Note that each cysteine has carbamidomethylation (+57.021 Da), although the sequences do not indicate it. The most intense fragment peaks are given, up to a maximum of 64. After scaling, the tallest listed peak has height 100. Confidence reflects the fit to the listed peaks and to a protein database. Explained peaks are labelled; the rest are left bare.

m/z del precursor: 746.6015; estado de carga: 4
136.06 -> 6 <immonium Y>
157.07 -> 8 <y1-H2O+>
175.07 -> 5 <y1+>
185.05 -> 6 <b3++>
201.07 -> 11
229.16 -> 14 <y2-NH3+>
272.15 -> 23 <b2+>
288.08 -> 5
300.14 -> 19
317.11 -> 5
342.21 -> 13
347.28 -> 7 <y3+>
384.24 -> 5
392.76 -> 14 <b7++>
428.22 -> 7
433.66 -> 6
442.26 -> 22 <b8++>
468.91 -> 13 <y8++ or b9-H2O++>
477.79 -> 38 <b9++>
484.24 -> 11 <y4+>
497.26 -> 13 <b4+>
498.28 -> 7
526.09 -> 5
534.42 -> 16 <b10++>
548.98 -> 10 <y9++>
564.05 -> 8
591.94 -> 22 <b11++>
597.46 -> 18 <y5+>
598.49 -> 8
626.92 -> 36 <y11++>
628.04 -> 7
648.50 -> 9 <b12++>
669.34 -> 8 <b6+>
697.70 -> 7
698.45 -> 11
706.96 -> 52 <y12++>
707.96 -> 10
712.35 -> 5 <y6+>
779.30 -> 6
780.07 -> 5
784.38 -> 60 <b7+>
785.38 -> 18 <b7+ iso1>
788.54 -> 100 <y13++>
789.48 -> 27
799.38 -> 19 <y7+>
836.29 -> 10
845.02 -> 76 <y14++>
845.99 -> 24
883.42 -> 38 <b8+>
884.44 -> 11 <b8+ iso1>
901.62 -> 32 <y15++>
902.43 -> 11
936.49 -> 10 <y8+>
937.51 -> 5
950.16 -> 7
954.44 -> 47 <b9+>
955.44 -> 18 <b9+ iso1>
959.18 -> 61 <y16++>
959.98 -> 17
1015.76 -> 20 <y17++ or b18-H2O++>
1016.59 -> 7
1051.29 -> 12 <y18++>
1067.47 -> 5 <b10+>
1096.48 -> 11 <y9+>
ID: RDPQGDDVAIDILYCGVCHSDLHTAR (secure, 99%)
Modified residues: only the fixed ones
Formula: C124H195N39O43S2
Calculated monoisotopic mass: 2982.3712 Da
Explained intensity: 78%
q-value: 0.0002
From protein: NAD(P)-dependent alcohol dehydrogenase (N4G62_17210, A0ABU5LV14)
Protein positions: 25-50
Stretches of unproven order: R1-D2, G5-D6, G16-V17, T24-A25

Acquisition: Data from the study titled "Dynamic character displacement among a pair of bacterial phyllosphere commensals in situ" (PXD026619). Species listed for the study: Rhizobium sp. Leaf68 and Sphingomonas sp. Leaf257. The enzyme used for digestion was trypsin. Spectra from Orbitrap Fusion, fragmentation method HCD. Low-resolution MS/MS; allow 0.5 m/z on fragment masses.